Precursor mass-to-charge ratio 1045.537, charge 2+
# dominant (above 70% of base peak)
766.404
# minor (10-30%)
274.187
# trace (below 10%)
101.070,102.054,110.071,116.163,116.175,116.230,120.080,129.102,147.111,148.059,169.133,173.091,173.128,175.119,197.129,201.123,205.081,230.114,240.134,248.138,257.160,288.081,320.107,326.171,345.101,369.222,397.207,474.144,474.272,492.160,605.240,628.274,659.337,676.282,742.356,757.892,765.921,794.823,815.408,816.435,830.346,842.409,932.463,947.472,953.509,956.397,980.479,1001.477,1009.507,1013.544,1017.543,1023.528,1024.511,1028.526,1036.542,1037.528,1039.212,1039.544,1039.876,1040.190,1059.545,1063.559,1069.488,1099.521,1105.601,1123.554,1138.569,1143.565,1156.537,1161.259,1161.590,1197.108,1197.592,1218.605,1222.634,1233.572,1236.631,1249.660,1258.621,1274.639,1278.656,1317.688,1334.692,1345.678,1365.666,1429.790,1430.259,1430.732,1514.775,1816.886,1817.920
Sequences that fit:
* TQLTDPRAVYEALGWDVR - 90%
Modifications: none; Chemical formula: C93H144N26O29; Theoretical neutral mass: 2089.0593 Da; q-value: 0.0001; Order taken from the database: T1-Q2, L3-D5, P6-R7, A8-E11, L13-D16
Interpreted peaks: 766.404 = y13++ | 274.187 = y2+ | 1317.688 = a12+ | 1816.886 = b16+ | 175.119 = y1+ | 326.171 = b3-NH3+ | 816.435 = y7+ | 1514.775 = y13-NH3+ | 102.054 = imm. E | 230.114 = b2+ | 1274.639 = b11+ | 1278.656 = y11+ | 1345.678 = b12+ | 257.160 = y2-NH3+ | 815.408 = y14-NH3++ | 101.070 = imm. Q | 757.892 = y13-NH3++

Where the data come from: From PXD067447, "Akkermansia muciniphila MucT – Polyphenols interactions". The material is from Akkermansia muciniphila ATCC BAA-835. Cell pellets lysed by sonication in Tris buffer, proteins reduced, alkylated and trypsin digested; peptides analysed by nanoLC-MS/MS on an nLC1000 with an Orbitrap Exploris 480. Sample conditions: strain: MucT (ATCC BAA-835); material: cells; medium: basal medium; treatment: vehicle control; time: 12 h. enzyme=trypsin. Measured on Orbitrap Exploris 480 (HCD).